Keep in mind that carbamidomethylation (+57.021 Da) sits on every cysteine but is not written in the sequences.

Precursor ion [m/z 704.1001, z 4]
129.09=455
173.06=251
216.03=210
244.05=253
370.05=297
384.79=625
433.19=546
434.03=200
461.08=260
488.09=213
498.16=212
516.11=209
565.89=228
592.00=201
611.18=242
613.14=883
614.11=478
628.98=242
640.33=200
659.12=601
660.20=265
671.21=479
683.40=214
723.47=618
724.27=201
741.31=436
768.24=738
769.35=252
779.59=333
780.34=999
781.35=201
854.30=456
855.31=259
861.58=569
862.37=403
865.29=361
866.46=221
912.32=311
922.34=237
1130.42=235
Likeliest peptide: EGLDTIVTQMLNQMETSGPPPLSAQR
Confidence in the match: highly likely, 90%
Modifications: none
Elemental formula: C118H197N33O42S2
Theoretical neutral mass: 2812.3735 Da
Mass error: -0.8 ppm
Bond coverage: 7 of 25
Protein's organism: Drosophila melanogaster
Measured neutral mass: 2812.371 Da
Peak annotations: 384.79 (y7++); 433.19 (y8++); 461.08 (y4); 488.09 (a5); 498.16 (b5-H2O); 516.11 (b5); 611.18 (b6-H2O); 628.98 (b6); 671.21 (y6); 768.24 (y7); 769.35 (y7 isotope); 865.29 (y8); 866.46 (y8 isotope); 922.34 (y9)

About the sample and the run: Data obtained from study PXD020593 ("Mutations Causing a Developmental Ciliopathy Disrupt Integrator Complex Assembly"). The study covers Drosophila melanogaster and Homo sapiens. Recorded for this sample: strain: S2. The protease here was trypsin. MS used: Orbitrap Fusion. Fragment tolerance: 0.5 m/z.